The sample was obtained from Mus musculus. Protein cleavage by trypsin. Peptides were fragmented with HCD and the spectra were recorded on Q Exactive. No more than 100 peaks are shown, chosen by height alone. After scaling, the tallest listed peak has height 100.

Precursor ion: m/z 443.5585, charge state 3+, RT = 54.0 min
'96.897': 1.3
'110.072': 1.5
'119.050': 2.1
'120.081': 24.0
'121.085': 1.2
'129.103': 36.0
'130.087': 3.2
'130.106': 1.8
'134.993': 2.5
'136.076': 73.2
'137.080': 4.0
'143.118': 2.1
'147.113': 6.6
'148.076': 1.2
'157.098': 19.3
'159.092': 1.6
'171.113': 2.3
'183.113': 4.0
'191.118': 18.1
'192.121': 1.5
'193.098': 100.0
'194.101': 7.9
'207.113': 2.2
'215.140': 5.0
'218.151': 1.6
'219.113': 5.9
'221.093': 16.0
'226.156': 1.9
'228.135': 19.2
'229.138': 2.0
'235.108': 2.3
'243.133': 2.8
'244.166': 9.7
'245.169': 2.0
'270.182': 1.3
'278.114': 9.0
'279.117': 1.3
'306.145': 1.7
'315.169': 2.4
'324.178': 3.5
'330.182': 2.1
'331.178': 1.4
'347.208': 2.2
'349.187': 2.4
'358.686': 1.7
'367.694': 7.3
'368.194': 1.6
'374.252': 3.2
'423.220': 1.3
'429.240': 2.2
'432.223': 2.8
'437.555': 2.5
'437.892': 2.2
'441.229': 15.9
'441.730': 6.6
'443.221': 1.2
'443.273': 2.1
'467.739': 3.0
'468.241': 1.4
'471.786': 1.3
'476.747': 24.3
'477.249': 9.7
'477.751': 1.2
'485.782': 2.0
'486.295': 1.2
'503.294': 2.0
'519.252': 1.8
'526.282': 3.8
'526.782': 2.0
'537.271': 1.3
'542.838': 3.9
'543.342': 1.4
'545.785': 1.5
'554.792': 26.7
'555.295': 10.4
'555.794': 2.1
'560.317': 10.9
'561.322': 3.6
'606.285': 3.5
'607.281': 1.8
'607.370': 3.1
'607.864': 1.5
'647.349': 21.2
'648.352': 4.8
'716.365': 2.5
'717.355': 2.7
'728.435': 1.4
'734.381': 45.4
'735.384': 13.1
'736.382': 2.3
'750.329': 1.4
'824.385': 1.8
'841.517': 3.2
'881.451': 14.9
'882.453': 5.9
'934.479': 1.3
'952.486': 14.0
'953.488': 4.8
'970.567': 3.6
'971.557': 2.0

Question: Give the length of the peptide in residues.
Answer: Number of residues: 13.

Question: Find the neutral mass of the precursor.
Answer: Computed: 1327.654 Da. Method: (m/z − 1.00728) × 3.

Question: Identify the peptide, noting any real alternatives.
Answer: GYGVAFSSGERAK
Confidence: 0.99

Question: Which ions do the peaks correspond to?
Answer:
120.081,immonium F
121.085,immonium F M+1
129.103,y1-H2O
130.087,y1-NH3
130.106,y1-H2O M+1
136.076,immonium Y
137.080,immonium Y M+1
143.118,int. VA-CO
147.113,y1
157.098,int. GV
171.113,int. VA
191.118,int. AF-CO
192.121,int. AF-CO M+1
193.098,a2
194.101,a2 M+1
207.113,int. FS-CO
218.151,y2
219.113,int. AF
221.093,b2
228.135,int. GVA
229.138,int. GVA M+1
235.108,int. FS
278.114,b3
279.117,b3 M+1
306.145,int. AFS
324.178,y6++
358.686,y7-H2O++
367.694,y7++
368.194,y7++ M+1
374.252,y3
432.223,y8-H2O++
437.555,prec-H2O+++
437.892,prec-H2O+++ M+1
441.229,y8++
441.730,y8++ M+1
467.739,y9-H2O++
468.241,y9-H2O++ M+1
476.747,y9++
477.249,y9++ M+1
477.751,y9++ M+2
503.294,y4
526.282,y10++
526.782,y10++ M+1
545.785,y11-H2O++
554.792,y11++
555.295,y11++ M+1
555.794,y11++ M+2
560.317,y5
561.322,y5 M+1
647.349,y6
648.352,y6 M+1
716.365,y7-H2O
717.355,y7-NH3
734.381,y7
735.384,y7 M+1
736.382,y7 M+2
881.451,y8
882.453,y8 M+1
934.479,y9-H2O
952.486,y9
953.488,y9 M+1

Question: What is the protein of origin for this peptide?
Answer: Cytochrome P450 (Cyp2a5, Q91X75), residues 113 to 125.

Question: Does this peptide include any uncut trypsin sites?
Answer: After R11; 1 in total.

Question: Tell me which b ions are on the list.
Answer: b2 and b3.